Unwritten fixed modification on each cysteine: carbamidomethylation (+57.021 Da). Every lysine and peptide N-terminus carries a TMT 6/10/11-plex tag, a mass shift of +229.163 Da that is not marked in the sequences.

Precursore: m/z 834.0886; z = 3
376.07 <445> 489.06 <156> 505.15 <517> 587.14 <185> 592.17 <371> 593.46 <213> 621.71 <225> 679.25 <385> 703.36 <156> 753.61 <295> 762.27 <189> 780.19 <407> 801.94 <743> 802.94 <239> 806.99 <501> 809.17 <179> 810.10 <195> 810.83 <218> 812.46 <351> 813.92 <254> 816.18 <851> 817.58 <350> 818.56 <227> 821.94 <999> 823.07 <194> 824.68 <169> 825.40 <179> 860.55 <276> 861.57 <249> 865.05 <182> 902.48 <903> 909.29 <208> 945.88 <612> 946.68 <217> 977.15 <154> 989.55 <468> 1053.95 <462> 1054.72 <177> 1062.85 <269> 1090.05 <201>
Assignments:
| m/z | ion |
|---|---|
| 376.07 | y(1)+ +K |
| 505.15 | y(2)+ +E |
| 592.17 | y(3)+ +S |
| 679.25 | y(4)+ +S |
| 780.19 | y(5)+ +T |
| 977.15 | b(7)+ |
| 810.83 | b(13)++ |
| 1062.85 | b(18)++ |
| 825.40 | y(14)-H2O++ |
| 816.18 | b(5)-NH3+ |
| 587.14 | b(9)-H2O++ |
| 902.48 | b(15)-H2O++ |
| 945.88 | b(16)-H2O++ |
| 1053.95 | b(18)-H2O++ |
| 989.55 | b(17)-H2O++ or y(17)-H2O++ |
Ranked matches:
- CDEQASGLTSLDLTTSSEK: 0.90
Modified residues: only the fixed ones | Chemical formula: C97[13C]8H176N24[15N]2O41S | Calculated mass: 2499.2416 Da | Error: +0.9 ppm | Bond coverage: 7 of 18 | Source protein: Superkiller complex protein 2 (SKIC2, Q15477) | Taxon: Homo sapiens | Precursor neutral mass: 2499.244 Da | Order taken from the database: C1-G7, L8-L13

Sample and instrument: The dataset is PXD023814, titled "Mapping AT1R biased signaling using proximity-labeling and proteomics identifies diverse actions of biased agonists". This one is from Homo sapiens. The sample: material: cells (streptavidin-enriched proximity-labeled proteins); genotype: doxycycline-inducible AT1R-APEX overexpression; extract: biotin-streptavidin enrichment; method: TMT multiplexed labeling, Orbitrap. Proteins were proteolysed with trypsin. Fragmentation type: CID. Fragments were measured at unit resolution, so match them within 0.5 m/z.